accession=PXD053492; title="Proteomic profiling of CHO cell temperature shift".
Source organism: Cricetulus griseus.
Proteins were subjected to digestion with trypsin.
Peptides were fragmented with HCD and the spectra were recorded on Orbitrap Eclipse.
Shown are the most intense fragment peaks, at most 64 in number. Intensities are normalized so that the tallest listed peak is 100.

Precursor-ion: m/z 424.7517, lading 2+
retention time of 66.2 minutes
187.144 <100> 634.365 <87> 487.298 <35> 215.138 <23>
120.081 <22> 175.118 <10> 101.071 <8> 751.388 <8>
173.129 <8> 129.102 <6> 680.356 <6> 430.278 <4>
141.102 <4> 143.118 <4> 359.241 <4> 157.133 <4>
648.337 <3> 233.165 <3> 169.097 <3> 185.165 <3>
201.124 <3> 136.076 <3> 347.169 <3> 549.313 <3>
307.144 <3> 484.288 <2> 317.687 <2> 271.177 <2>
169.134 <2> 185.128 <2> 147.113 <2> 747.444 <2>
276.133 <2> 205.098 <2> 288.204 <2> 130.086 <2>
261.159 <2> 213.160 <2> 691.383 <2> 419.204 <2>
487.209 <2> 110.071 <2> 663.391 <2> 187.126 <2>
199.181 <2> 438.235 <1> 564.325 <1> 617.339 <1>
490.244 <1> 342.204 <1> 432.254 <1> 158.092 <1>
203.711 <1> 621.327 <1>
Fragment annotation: 175.118 y1 +R | 288.204 y2 +I | 359.241 y3 +A | 430.278 y4 +A | 487.298 y5 +G | 634.365 y6 +F | 317.687 y6++ | 747.444 y7 +L | 215.138 b2 +TL | 158.092 y1-NH3 | 271.177 y2-NH3 | 617.339 y6-NH3 | 187.144 a2 | 157.133 int(AI-CO) | 185.128 int(AI) | 205.098 int(FG) | 233.165 int(LF-CO) | 261.159 int(LF) | 276.133 int(FGA) | 347.169 int(FGAA) | 120.081 imm F
Match: TLFGAAIR
Chance of being right: 99%
Formula: C39H65N11O10
Monoisotopic mass: 847.4916 Da
Precursor error: -3.2 ppm
Bond coverage: 7 of 7
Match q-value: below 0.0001
Observed mass: 847.489 Da
Order not fixed by the main ion series: none